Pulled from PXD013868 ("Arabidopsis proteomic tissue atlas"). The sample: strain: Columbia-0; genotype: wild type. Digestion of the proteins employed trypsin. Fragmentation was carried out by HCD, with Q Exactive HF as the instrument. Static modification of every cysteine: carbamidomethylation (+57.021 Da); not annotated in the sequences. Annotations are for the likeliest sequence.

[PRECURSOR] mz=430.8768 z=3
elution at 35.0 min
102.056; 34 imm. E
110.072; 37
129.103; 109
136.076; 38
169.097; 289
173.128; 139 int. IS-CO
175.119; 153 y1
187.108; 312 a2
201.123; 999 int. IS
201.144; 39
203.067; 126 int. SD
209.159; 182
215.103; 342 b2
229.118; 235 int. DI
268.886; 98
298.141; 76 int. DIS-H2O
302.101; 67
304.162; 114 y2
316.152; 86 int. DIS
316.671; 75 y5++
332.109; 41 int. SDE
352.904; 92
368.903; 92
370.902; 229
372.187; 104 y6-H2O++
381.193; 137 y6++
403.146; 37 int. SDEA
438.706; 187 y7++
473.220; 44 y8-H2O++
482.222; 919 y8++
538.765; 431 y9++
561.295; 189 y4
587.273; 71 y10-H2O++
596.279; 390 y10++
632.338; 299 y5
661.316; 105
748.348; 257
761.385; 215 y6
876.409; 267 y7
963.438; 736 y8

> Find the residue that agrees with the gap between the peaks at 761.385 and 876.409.
Measured gap 115.024 versus residue mass 115.027: a match to aspartate (D).

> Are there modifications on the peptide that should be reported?
Yes, as follows: deamidation on Q8.

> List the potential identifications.
1. VDISDEAQ(deam)KER: confident

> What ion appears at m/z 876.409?
The ion observed at m/z 876.409 is y7. It represents the last 7 residues (DEAQKER), charge 1+.